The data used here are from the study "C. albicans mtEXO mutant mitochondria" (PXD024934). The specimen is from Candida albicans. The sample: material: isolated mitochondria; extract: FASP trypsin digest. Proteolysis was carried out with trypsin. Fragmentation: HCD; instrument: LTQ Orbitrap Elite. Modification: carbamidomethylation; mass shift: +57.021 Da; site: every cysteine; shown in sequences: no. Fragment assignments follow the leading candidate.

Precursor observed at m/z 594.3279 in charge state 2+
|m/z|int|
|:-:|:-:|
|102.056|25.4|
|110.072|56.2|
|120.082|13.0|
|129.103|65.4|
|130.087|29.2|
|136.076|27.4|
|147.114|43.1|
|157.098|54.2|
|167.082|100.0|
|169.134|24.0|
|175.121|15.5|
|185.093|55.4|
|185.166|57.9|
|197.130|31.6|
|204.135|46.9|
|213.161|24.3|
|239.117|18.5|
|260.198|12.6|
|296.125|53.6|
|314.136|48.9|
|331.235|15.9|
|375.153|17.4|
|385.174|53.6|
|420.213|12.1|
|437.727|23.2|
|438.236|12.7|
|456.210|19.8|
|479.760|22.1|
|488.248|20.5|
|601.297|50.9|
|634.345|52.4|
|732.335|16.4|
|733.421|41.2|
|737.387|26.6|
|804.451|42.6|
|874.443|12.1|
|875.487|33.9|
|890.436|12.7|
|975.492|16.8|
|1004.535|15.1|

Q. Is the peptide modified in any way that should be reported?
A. None to report.

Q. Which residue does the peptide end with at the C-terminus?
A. It is lysine (K).

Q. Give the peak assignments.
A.
110.072	imm H
120.082	imm F
129.103	y1-18
130.087	y1-17
147.114	y1
185.166	a2
204.135	y2
213.161	b2
420.213	y4
437.727	y8(2+)
488.248	y9(2+)
737.387	y7
874.443	y8
975.492	y9

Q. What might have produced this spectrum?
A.
  VITHGFITDGK, probability 0.99

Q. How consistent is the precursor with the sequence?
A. theoretical_mz=594.3246; error=+5.6 ppm.

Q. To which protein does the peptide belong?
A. isoleucine--tRNA ligase (CAALFM_CR03400WA, A0A1D8PSG5), residues 628 to 638.